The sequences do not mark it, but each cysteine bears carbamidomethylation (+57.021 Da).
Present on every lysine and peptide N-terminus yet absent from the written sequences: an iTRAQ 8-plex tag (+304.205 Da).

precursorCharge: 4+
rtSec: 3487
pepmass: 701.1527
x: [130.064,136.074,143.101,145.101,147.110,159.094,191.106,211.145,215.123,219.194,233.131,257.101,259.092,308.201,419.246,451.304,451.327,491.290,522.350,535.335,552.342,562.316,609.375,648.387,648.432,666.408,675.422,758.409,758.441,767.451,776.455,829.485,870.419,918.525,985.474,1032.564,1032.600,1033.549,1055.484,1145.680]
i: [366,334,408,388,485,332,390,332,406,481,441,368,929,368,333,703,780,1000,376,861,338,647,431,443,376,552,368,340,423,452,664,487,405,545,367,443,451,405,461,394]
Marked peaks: immonium W 159.094, IP internal 211.145, y1 451.327, b1 491.290, y2 522.350, b2 562.316, y3 609.375, y4-H2O 648.387, y4 666.408, b3 675.422, b4-H2O 758.441, y5 767.451, b4 776.455, b5-H2O 829.485, b6 918.525, b8 1032.564, b9 1145.680
Match: WAITAAGGIPPLVQILETGSAK, very high, 99%
Mods: only the fixed ones
Molecular formula: C115[13C]14H213N31[15N]2O35
Theoretical neutral mass: 2800.6312 Da
Share of listed intensity explained: 45%
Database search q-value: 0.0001
Observed mass: 2800.582 Da
Residues whose order the peaks leave open: P10-E17

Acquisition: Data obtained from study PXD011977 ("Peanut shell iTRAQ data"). This sample is of Arachis hypogaea origin. Experimental condition: run type: fraction series; material: shell; extract: high-pH reversed-phase peptide fraction; itraq channels: mixed treatment conditions. The digestion used trypsin. The spectra were recorded on TripleTOF 5600.